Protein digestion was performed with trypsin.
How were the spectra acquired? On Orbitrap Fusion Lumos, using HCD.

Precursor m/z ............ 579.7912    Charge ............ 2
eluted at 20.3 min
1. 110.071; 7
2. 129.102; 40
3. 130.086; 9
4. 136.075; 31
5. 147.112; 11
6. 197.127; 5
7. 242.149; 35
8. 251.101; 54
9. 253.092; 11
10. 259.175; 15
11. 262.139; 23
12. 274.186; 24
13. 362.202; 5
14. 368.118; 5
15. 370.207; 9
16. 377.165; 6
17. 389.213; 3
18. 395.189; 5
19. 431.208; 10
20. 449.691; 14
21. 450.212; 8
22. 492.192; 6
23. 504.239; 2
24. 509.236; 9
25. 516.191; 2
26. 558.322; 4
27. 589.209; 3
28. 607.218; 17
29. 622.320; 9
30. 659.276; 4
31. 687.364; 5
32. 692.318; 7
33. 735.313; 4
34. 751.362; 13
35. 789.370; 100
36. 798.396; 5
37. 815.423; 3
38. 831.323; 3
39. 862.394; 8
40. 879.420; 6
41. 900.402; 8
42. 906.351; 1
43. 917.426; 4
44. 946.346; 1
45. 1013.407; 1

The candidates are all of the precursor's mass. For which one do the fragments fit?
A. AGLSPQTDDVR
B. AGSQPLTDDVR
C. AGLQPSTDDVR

C fits best.

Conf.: high, 99%
Labelled peaks: 242.149 is b3, 274.186 is y2, 370.207 is b4, 389.213 is y3, 395.189 is y7++, 450.212 is y8-H2O++, 504.239 is y4, 516.191 is internal PSTDD, 692.318 is y6, 789.370 is y7, 900.402 is y8-NH3, 917.426 is y8
Probably co-isolated: DYQELM[+15.9949]NTK (2+), giving 147.112 is y1, 362.202 is y3, 509.236 is y4, 622.320 is y5, 751.362 is y6, 879.420 is y7